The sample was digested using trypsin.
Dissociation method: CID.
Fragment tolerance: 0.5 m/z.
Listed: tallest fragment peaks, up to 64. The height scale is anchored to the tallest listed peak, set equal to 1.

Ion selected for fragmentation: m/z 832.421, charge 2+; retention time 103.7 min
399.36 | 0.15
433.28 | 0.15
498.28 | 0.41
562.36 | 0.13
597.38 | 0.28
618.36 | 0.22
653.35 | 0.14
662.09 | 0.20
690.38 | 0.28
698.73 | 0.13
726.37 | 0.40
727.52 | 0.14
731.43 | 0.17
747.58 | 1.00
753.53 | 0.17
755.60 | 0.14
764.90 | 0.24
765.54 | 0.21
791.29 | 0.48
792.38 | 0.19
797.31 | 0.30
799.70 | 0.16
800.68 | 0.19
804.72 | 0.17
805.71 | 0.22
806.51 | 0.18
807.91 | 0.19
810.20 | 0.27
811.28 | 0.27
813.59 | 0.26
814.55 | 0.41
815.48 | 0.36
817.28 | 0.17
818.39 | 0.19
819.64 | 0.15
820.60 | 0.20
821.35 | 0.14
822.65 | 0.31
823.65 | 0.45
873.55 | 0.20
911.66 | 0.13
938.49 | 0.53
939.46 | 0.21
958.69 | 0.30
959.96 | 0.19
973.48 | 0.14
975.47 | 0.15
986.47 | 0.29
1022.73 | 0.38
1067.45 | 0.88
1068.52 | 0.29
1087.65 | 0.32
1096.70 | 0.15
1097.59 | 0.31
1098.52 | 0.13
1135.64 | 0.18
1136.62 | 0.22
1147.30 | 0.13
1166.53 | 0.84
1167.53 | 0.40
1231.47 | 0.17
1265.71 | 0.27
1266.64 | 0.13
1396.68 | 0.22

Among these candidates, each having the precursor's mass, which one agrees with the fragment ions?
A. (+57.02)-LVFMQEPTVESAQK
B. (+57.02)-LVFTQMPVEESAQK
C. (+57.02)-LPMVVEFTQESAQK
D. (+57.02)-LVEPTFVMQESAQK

C, that is, (+57.02)-LPMVVEFTQESAQK.

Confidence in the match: 85%
Matched peaks: 399.36 = b3 | 433.28 = y4 | 498.28 = b4 | 562.36 = y5 | 597.38 = b5 | 690.38 = y6 | 726.37 = b6 | 727.52 = b6 13C | 747.58 = y13++ | 791.29 = y7 | 792.38 = y7 13C | 823.65 = precursor-H2O++ | 873.55 = b7 | 938.49 = y8 | 939.46 = y8 13C | 1067.45 = y9 | 1068.52 = y9 13C | 1166.53 = y10 | 1167.53 = y10 13C | 1231.47 = b10 | 1265.71 = y11 | 1266.64 = y11 13C | 1396.68 = y12